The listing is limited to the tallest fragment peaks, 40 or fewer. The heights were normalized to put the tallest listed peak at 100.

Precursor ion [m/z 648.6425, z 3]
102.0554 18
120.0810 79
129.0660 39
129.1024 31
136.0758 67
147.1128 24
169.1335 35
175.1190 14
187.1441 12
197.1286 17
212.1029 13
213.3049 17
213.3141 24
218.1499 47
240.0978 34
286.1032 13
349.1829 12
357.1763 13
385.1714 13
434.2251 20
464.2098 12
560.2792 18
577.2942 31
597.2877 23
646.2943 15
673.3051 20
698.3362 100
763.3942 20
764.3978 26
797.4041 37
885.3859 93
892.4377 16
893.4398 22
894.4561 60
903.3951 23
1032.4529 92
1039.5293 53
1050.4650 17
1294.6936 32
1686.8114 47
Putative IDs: {"EQYNRPDFPVTYTDAK": "99%"}
Monoisotopic mass: 1942.9061 Da; Mass error: -0.2 ppm; Bond coverage: 9 of 15; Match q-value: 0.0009; Measured neutral mass: 1942.906 Da; Order taken from the database: E1-Q2, Y3-D7, T13-D14
What each peak is: 102.0554 = a1; 120.0810 = imm. F; 129.1024 = y1-H2O; 136.0758 = imm. Y; 147.1128 = y1; 169.1335 = internal-PV-CO; 197.1286 = internal-PV; 218.1499 = y2; 240.0978 = b2-H2O; 434.2251 = y4; 597.2877 = y5; 673.3051 = b5-H2O; 698.3362 = y6; 797.4041 = y7; 885.3859 = b7-H2O; 894.4561 = y8; 903.3951 = b7; 1032.4529 = b8-H2O; 1050.4650 = b8; 1686.8114 = y14

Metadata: Origin (species): Nicotiana benthamiana. Conditions of this sample: material: leaf; extract: streptavidin-enriched biotinylated proteins; treatment: biotin labelling; method: Q Exactive HF, top7; pooled peak list. Digestion of the proteins employed trypsin. Peaks come from MaxQuant's processed lists, in which most multiply charged fragments are given as 1+.